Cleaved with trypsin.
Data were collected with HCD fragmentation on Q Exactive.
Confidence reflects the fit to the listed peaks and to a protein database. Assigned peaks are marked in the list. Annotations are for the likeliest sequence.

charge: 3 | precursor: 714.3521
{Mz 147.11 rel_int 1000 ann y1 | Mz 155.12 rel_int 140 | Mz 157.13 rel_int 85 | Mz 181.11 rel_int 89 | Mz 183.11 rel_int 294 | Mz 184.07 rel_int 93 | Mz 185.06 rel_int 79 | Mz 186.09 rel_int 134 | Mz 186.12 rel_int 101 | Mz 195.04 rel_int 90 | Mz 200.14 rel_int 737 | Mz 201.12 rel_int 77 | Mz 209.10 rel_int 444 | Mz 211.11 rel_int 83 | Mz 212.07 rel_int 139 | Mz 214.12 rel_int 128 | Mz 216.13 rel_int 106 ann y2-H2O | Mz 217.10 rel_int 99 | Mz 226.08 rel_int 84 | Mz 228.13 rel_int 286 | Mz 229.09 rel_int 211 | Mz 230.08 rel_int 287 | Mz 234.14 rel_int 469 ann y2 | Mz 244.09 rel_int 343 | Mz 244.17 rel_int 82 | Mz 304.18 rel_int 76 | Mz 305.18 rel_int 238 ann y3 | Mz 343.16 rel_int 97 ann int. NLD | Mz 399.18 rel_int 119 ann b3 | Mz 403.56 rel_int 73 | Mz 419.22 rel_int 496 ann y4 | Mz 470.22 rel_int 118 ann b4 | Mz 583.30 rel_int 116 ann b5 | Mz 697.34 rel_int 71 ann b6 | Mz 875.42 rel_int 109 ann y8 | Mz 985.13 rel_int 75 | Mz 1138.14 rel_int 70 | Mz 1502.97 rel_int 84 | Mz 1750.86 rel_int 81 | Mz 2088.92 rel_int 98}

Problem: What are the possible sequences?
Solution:
- FNHAINNLDNINENVNASK: 99%

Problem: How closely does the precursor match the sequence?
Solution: The calculated m/z comes out at 714.3505, for an error of +2.2 ppm.

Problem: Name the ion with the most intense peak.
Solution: The ion at m/z 147.11 is y1, corresponding to the last residue (K), charge 1+.

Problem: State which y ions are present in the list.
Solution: y1, y2, y3, y4 and y8.